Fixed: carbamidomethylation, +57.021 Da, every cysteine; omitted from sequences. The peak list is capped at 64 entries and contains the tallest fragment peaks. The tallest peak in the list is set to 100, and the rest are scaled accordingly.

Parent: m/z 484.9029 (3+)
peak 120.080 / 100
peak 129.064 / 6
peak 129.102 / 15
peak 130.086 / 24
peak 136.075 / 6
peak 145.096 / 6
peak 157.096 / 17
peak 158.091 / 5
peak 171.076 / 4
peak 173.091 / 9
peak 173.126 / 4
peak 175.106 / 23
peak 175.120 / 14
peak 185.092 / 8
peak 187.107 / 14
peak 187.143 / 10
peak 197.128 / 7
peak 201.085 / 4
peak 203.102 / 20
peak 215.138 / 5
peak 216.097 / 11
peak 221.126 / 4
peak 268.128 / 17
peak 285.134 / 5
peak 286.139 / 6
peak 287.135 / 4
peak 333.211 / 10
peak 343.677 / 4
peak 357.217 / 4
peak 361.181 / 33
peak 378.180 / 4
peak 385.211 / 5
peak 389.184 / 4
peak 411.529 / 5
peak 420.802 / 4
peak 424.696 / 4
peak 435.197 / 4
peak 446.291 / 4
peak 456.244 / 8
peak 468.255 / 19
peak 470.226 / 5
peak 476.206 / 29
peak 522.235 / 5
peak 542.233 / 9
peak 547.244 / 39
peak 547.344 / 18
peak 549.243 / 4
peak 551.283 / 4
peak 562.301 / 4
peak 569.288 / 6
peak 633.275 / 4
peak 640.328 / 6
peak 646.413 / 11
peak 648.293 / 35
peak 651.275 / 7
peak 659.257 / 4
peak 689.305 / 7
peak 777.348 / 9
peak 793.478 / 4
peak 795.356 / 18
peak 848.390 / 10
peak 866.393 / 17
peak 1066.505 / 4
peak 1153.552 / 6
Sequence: TTPSTVAFTADGER
Assignment confidence: very high, 99%
Modifications: none | Chemical formula: C61H97N17O24 | Precursor error: -1.6 ppm | Explained intensity: 61% | Bond coverage: 10 of 13 | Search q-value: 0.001 | From protein: Heat shock protein hsp-6 (hsp-6, P11141) | Location: 64-77 | Organism: Caenorhabditis elegans | Observed mass: 1451.687 Da
Fragment matches: 175.120: y(1) | 361.181: y(3) | 476.206: y(4) | 547.244: y(5) | 648.293: y(6) | 795.356: y(7) | 866.393: y(8) | 1066.505: y(10) | 1153.552: y(11) | 203.102: b(2) | 158.091: y(1)-NH3 | 287.135: y(2)-NH3 | 777.348: y(7)-H2O | 389.184: y(7)-H2O 2+ | 848.390: y(8)-H2O | 424.696: y(8)-H2O 2+ | 185.092: b(2)-H2O | 470.226: b(5)-H2O | 569.288: b(6)-H2O | 640.328: b(7)-H2O | 175.106: a(2) | 145.096: int TA-CO | 173.091: int TA | 268.128: int TPS-H2O | 286.139: int TPS | 456.244: int PSTVA | 120.080: Imm-F

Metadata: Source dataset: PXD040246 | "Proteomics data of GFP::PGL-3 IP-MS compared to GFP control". Organism(s): Caenorhabditis elegans. Enzyme used for proteolysis: trypsin. Recorded with HCD fragmentation (instrument: Orbitrap Exploris 480).